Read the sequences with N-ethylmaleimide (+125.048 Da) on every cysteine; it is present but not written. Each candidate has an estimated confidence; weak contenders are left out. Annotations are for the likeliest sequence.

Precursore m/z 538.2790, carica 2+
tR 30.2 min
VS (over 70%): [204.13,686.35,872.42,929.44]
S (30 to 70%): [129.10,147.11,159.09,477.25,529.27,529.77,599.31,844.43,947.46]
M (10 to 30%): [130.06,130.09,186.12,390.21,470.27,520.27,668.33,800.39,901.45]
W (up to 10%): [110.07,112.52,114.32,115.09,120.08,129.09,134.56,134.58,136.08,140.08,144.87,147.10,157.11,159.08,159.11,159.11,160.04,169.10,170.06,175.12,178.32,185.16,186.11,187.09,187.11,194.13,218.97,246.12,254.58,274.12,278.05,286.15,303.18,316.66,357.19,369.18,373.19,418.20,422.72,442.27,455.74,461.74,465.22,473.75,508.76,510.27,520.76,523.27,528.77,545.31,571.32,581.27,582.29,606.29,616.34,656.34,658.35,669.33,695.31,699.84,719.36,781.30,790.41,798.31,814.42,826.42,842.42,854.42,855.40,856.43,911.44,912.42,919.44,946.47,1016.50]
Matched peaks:
m/z 129.10: y(1)-H2O
m/z 130.09: y(1)-NH3
m/z 147.11: y(1)
m/z 159.09: imm W
m/z 186.12: y(2)-H2O
m/z 187.11: y(2)-NH3
m/z 204.13: y(2)
m/z 246.12: internal SW-CO
m/z 274.12: internal SW
m/z 286.15: b(2)
m/z 357.19: b(3)
m/z 373.19: y(3)-NH3
m/z 390.21: y(3)
m/z 442.27: a(4)
m/z 465.22: b(8)(2+)
m/z 470.27: b(4)
m/z 477.25: y(4)
m/z 529.27: parent-H2O(2+)
m/z 529.77: parent-NH3(2+)
m/z 571.32: a(5)
m/z 582.29: b(5)-NH3
m/z 599.31: b(5)
m/z 606.29: y(5)
m/z 658.35: a(6)
m/z 668.33: b(6)-H2O
m/z 686.35: b(6)
m/z 719.36: y(6)
m/z 790.41: y(7)
m/z 844.43: a(7)
m/z 854.42: b(7)-H2O
m/z 855.40: b(7)-NH3
m/z 872.42: b(7)
m/z 901.45: y(8)-H2O
m/z 911.44: b(8)-H2O
m/z 912.42: b(8)-NH3
m/z 919.44: y(8)
m/z 929.44: b(8)
Potential peptides: {"REALESWGK": "almost certain"}
Modified residues: none
Formula: C47H74N14O15
Theoretical neutral mass: 1074.5458 Da
Mass error: -2.2 ppm
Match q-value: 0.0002
Stretches of unproven order: none

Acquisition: Organisms in this study: Yarrowia lipolytica and Rhodotorula toruloides. Recorded for this sample: strain: IFO0880; material: cells; method: label-free data-dependent acquisition, Orbitrap Fusion Lumos. The proteins had been digested by trypsin. The fragments were produced by HCD.